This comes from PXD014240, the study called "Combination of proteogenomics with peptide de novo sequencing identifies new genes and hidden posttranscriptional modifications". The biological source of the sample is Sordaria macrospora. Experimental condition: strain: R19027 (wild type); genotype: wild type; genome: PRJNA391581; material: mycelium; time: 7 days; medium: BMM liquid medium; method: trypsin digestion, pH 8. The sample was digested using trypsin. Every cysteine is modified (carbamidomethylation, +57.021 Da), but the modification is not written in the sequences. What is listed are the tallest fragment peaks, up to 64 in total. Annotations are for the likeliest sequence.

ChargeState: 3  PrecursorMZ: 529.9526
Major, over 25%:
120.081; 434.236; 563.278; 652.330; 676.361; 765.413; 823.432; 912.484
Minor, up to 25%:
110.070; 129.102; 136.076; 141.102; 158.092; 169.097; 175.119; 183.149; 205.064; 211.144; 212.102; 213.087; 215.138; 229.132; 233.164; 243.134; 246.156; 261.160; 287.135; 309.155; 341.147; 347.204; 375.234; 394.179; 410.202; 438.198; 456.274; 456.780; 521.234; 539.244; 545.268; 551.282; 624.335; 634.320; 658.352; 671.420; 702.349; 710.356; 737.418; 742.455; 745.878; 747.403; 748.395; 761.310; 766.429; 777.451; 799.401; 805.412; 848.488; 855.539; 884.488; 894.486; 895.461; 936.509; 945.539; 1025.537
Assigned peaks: 175.119 y1 +R, 246.156 y2 +A, 347.204 y3 +T, 434.236 y4 +S, 563.278 y5 +E, 676.361 y6 +L, 823.432 y7 +F, 936.509 y8 +L, 211.144 b2 +LP, 551.282 b5 +PNE, 652.330 b6 +T, 765.413 b7 +L, 912.484 b8 +F, 158.092 y1-NH3, 229.132 y2-NH3, 545.268 y5-H2O, 658.352 y6-H2O, 805.412 y7-H2O, 634.320 b6-H2O, 747.403 b7-H2O, 748.395 b7-NH3, 895.461 b8-NH3, 183.149 a2, 624.335 a6, 737.418 a7, 884.488 a8, 212.102 int PN, 215.138 int TL, 233.164 int LF-CO, 243.134 int LE, 261.160 int LF, 309.155 int PPN, 341.147 int PNE, 438.198 int PPNE, 539.244 int PPNET, 702.349 int PNETLF, 120.081 Imm-F
Proposed peptide: LPPNETLFLESTAR
Chance of being right: 0.99
Mods: none
Molecular formula: C71H114N18O23
Precursor mass error: +3.5 ppm
Intensity explained: 79%
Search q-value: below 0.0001
Measured neutral mass: 1586.836 Da